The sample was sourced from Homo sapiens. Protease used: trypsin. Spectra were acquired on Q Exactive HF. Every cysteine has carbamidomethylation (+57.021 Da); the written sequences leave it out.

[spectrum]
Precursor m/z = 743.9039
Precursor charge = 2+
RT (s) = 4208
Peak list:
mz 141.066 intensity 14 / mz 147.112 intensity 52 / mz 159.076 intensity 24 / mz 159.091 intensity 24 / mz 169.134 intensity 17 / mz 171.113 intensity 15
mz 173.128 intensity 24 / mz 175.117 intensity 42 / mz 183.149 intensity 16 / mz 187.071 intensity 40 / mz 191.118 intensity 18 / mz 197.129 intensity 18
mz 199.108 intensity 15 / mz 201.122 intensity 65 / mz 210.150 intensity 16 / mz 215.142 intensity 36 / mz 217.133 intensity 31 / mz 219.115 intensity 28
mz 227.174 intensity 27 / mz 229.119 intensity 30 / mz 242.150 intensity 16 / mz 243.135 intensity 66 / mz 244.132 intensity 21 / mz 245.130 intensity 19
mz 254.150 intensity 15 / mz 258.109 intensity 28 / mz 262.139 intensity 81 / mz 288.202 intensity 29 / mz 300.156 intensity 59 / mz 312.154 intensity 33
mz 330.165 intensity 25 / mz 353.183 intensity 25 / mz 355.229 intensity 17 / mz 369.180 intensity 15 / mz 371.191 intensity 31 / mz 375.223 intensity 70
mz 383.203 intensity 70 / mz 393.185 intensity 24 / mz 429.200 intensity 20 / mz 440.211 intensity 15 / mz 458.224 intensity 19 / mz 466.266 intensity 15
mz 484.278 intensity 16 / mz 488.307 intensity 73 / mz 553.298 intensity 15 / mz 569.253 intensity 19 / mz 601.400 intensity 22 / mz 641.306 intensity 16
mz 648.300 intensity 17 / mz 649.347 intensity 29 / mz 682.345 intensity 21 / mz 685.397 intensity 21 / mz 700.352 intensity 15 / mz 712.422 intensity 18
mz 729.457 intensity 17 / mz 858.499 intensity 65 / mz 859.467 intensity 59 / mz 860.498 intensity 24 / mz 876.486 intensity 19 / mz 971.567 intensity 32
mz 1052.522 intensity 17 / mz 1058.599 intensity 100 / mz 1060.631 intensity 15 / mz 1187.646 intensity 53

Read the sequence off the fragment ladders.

The precursor ion at m/z 743.9039 carries charge 2+, so its neutral mass is 1485.793 Da.

y ladder as read from the C-terminus, with water plus a proton (19.018) as the base:
y1 147.112: +128.094 = K
y2 262.139: +115.027 = D
y3 375.223: +113.084 = L/I
y4 488.307: +113.084 = L/I
y5 601.400: +113.093 = L/I
y6 729.457: +128.057 = Q
y7 858.499: +129.042 = E
y8 971.567: +113.068 = L/I
y9 1058.599: +87.032 = S
y10 1187.646: +129.047 = E
What remains between the final y ion and the whole peptide (MH+)? 299.15 = a gap consistent with L/I + W

b ions, from the N-terminus, starting at a proton (1.007):
b? 187.071: +186.064 = a gap consistent with W, or A + D, or E + G
b? 300.156: +113.085 = L/I
b? 429.200: +129.044 = E

Sequence with mass gaps: [186.064 Da]LESLEQLLLDK. I and L are not distinguished.

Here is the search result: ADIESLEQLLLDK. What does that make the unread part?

AD accounts for the 186.064 gap (calc. 186.064).
Calculated mass 1485.793 Da; observed 1485.793 Da.

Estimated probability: 99%
Fragment annotation: 147.112 [y1] | 159.076 [a2] | 187.071 [b2] | 244.132 [y2-H2O] | 262.139 [y2] | 300.156 [b3] | 312.154 [int(IES-H2O)] | 330.165 [int(IES)] | 353.183 [int(LEQ-H2O)] | 371.191 [int(LEQ)] | 375.223 [y3] | 429.200 [b4] | 458.224 [int(SLEQ)] | 484.278 [int(LEQL)] | 488.307 [y4] | 601.400 [y5] | 712.422 [y6-NH3] | 729.457 [y6] | 858.499 [y7] | 971.567 [y8] | 1058.599 [y9] | 1187.646 [y10]